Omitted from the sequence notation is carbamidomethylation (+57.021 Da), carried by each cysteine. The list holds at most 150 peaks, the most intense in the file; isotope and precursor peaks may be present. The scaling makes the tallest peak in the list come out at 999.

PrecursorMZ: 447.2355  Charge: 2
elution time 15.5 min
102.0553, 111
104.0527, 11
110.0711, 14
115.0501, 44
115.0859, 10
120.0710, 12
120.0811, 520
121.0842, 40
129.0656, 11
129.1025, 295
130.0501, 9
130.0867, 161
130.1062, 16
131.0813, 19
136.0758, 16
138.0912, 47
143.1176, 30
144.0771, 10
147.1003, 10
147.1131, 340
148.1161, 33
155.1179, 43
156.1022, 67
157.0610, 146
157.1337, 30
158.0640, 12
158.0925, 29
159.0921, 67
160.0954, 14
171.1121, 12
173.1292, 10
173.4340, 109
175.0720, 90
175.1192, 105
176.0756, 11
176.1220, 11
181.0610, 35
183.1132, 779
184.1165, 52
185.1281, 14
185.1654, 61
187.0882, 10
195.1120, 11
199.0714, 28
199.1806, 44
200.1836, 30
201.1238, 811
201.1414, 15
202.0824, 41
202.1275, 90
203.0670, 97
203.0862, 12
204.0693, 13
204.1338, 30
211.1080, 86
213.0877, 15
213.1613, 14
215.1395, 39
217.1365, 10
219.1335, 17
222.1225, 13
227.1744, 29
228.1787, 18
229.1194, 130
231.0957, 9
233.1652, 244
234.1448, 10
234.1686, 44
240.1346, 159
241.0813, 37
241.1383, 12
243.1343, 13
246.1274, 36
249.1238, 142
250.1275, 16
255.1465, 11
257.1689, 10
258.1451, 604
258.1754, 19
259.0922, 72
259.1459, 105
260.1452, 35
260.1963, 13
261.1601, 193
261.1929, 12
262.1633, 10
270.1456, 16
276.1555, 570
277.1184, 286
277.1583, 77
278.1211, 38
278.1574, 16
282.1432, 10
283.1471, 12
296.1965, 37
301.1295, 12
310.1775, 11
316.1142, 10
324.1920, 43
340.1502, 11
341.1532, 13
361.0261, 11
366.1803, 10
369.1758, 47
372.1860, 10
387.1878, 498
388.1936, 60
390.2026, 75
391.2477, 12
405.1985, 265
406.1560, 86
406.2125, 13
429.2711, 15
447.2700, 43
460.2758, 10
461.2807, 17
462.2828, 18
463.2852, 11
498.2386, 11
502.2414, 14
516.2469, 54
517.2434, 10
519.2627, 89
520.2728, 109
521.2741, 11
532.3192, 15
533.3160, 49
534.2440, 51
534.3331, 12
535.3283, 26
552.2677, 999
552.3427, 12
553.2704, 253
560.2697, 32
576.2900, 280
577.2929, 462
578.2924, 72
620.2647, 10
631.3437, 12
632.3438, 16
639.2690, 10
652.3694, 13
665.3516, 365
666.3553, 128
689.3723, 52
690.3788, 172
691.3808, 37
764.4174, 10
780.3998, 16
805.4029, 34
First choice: EVIFEEK (98%)
Chemical formula: C41H64N8O14
Calculated mass: 892.4542 Da
Precursor error: +2.5 ppm
Bond coverage: 6 of 6
Ion assignments: [(147.1131, "y(1) +K"), (276.1555, "y(2) +E"), (405.1985, "y(3) +E"), (552.2677, "y(4) +F"), (665.3516, "y(5) +I"), (764.4174, "y(6) +V"), (229.1194, "b(2) +EV"), (129.1025, "y(1)-H2O"), (130.0867, "y(1)-NH3"), (258.1451, "y(2)-H2O"), (387.1878, "y(3)-H2O"), (211.1080, "b(2)-H2O"), (324.1920, "b(3)-H2O"), (102.0553, "a(1)"), (201.1238, "a(2)"), (185.1654, "int. VI-CO"), (213.1613, "int. VI"), (231.0957, "int. EE-CO"), (233.1652, "int. IF-CO"), (241.0813, "int. EE-H2O"), (249.1238, "int. FE-CO"), (259.0922, "int. EE"), (261.1601, "int. IF"), (277.1184, "int. FE"), (390.2026, "int. IFE"), (120.0811, "imm(F)"), (121.0842, "imm(F) 13C"), (130.1062, "y(1)-H2O 13C"), (148.1161, "y(1) 13C"), (202.1275, "a(2) 13C"), (234.1686, "int. IF-CO 13C"), (250.1275, "int. FE-CO 13C"), (259.1459, "y(2)-H2O 13C"), (262.1633, "int. IF 13C"), (277.1583, "y(2) 13C"), (278.1211, "int. FE 13C"), (388.1936, "y(3)-H2O 13C"), (553.2704, "y(4) 13C"), (666.3553, "y(5) 13C")]

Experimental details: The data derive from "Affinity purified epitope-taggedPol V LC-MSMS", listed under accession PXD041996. Material from Arabidopsis thaliana was analysed. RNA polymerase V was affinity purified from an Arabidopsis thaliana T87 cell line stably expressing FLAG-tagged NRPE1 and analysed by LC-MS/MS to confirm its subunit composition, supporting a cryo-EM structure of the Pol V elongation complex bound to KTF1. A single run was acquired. Sample details: strain: T87 cell line; material: cultured cells; genotype: stably expressing 3xFLAG-10xHis-NRPE1 and GFP; extract: anti-FLAG affinity purified Pol V complex; medium: JPL3 medium. Proteins were proteolysed with trypsin. Note that the data were acquired on Q Exactive with HCD fragmentation.